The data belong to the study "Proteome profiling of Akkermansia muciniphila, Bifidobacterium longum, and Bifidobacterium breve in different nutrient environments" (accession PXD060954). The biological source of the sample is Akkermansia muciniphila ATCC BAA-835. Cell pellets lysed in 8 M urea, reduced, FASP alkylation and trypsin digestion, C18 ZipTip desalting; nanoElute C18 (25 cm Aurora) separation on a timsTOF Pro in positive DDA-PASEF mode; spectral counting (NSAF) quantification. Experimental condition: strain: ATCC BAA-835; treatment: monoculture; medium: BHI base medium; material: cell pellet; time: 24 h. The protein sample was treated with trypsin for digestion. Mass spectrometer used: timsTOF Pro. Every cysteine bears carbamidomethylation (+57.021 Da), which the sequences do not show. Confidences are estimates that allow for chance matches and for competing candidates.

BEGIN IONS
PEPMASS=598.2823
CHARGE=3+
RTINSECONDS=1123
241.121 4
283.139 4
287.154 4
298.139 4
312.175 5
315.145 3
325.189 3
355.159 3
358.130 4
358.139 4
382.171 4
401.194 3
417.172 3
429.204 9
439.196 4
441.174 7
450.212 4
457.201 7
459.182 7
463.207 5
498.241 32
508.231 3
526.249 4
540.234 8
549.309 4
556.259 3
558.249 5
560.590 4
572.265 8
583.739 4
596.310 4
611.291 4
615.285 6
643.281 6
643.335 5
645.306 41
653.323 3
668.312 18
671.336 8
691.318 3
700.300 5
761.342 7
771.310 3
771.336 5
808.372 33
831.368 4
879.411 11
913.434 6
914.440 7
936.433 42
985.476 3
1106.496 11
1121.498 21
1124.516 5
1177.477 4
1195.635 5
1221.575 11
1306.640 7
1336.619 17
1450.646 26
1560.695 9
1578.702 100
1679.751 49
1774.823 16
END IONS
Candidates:
1. LTGAN(deam)GGVWGAYFGEHR | 99%
Calculated monoisotopic mass: 1791.8329 Da
Mass error: -4.4 ppm
Explained intensity: 66%
Bonds covered: 13 of 16
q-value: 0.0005
Identified fragments:
- 312.18: y2
- 315.15: WGA internal
- 325.19: b4-H2O
- 439.20: GAYF internal
- 498.24: y4
- 560.59: y16 3+
- 572.27: b7
- 611.29: y10 2+
- 643.34: a8
- 645.31: y5
- 653.32: b8-H2O
- 668.31: y12 2+
- 671.34: b8
- 761.34: y14 2+
- 808.37: y6
- 831.37: y16-H2O 2+
- 879.41: y7
- 914.44: b10
- 936.43: y8
- 985.48: b11
- 1221.58: y10
- 1450.65: y13
- 1560.70: y15-H2O
- 1578.70: y15
- 1679.75: y16